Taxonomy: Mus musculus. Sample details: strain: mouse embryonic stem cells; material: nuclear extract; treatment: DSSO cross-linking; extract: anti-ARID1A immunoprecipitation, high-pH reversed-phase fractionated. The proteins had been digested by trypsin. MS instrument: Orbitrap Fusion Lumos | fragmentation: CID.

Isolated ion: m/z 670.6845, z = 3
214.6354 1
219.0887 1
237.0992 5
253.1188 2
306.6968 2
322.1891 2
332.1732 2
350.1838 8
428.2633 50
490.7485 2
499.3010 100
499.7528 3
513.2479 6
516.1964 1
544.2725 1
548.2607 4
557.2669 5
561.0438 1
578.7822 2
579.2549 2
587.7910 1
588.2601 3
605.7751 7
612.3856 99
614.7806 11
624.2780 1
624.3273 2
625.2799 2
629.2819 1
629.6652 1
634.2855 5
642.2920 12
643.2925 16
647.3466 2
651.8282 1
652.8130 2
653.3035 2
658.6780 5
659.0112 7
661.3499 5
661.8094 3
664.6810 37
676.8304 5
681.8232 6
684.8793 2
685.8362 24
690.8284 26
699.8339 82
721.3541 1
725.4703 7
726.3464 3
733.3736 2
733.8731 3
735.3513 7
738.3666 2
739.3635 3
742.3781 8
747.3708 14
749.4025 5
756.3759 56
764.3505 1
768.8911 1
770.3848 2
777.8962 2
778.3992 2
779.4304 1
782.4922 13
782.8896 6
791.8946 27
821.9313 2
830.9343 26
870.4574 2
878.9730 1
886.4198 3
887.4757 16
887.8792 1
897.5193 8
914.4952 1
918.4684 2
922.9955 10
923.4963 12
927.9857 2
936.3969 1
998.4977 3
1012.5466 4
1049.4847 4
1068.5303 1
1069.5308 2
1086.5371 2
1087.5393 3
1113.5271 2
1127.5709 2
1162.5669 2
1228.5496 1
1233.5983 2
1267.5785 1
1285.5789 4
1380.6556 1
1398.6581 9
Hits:
1) [+27.9949]-HAIYEKLDDDGLIAPGVR (favoured)
Observed mass: 2009.032 Da
Annotation: 499.3010 is y5 | 612.3856 is y6 | 699.8339 is b12++ | 756.3759 is b13++ | 428.2633 is y4 | 664.6810 is precursor-H2O+++ | 791.8946 is b14++ | 830.9343 is y15++ | 690.8284 is b12-H2O++ | 887.4757 is y16++ | 643.2925 is b11++ | 747.3708 is b13-H2O++ | 782.4922 is y8 | 923.4963 is y17++ iso1 | 642.2920 is b5 | 614.7806 is b10++ | 922.9955 is y17++ | 1398.6581 is b12 | 350.1838 is b3 | 897.5193 is y9 | 605.7751 is b10-H2O++ | 725.4703 is y7 | 782.8896 is b14-H2O++ | 513.2479 is b4 | 749.4025 is y14++ | 237.0992 is b2 | 557.2669 is b9++ | 634.2855 is b11-H2O++ | 548.2607 is b9-H2O++ | 1285.5789 is b11 | 1012.5466 is y10 | 998.4977 is b8 | 499.7528 is b8++ | 1127.5709 is y11 | 821.9313 is y15-H2O++ | 490.7485 is b8-H2O++ | 332.1732 is b3-H2O | 306.6968 is y6++ | 322.1891 is a3 | 1113.5271 is b9 | 918.4684 is b17++ | 684.8793 is y13++ | 770.3848 is b6 | 219.0887 is b2-H2O | 624.2780 is b5-H2O | 1380.6556 is b12-H2O | 214.6354 is y4++ | 1228.5496 is b10